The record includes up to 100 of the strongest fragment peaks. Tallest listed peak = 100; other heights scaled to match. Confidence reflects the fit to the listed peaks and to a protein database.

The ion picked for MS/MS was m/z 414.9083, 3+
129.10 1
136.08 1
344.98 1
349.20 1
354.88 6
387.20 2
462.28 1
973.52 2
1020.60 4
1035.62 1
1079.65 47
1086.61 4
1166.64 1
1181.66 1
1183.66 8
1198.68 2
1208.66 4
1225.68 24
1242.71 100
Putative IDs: {"RLYKTRSRY": 0.90}
Modifications: none; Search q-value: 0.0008; Protein's organism: Homo sapiens; Observed mass: 1241.703 Da
Fragment annotation: prec+ 1242.71; y8+ 1086.61; y7+ 973.52; Y immonium 136.08

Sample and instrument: Species: Homo sapiens. Experimental condition: extract: MHC class I immunoprecipitated peptides. Enzyme: none (no digestion step). Data were collected on orbitrap.